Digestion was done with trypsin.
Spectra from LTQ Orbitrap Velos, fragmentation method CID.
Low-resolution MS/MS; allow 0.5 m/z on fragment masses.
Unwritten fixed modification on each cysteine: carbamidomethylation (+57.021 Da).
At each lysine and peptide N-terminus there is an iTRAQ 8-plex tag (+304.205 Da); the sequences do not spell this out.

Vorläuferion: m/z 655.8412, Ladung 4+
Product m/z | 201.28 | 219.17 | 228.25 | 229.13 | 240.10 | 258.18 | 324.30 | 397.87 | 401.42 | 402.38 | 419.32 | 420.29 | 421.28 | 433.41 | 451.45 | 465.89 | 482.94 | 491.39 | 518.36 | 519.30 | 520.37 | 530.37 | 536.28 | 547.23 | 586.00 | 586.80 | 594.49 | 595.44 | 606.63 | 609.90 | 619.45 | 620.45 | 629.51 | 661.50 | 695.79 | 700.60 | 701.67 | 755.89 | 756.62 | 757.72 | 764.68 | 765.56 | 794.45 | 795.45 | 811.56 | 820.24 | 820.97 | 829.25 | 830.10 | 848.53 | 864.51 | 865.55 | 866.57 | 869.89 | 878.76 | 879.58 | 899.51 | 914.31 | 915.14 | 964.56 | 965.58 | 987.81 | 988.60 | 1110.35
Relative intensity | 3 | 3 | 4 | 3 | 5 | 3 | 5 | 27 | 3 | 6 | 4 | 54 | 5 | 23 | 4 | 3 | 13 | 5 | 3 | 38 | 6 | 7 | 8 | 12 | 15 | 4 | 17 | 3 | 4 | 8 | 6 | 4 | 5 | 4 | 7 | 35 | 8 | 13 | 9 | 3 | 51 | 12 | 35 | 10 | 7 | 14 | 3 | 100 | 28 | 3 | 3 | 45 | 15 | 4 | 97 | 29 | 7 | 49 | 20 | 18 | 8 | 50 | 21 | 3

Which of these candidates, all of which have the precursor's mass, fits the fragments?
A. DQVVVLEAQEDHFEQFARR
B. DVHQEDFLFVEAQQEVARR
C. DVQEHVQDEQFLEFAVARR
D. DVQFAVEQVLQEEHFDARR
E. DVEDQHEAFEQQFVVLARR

Result: D, DVQFAVEQVLQEEHFDARR. How many b and y ions match? 5 for A, 7 for B, 11 for C, 21 for D and 10 for E.

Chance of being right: 99%
Interpreted peaks: [(829.25, "y13++"), (878.76, "y14++"), (420.29, "b1"), (764.68, "y12++"), (987.81, "y16++"), (914.31, "y15++"), (865.55, "b5"), (519.30, "b2"), (700.60, "y11++"), (794.45, "b4"), (397.87, "b4++"), (433.41, "b5++"), (964.56, "b6"), (594.49, "y9++"), (866.57, "b5 isotope"), (586.00, "y14+++ or y9-NH3++"), (482.94, "b6++"), (795.45, "b4 isotope"), (965.58, "b6 isotope"), (530.37, "y8++"), (619.45, "a3"), (520.37, "b2 isotope"), (402.38, "y3"), (421.28, "b1 isotope"), (491.39, "a2"), (848.53, "b5-NH3"), (401.42, "y6++"), (465.89, "y7++")]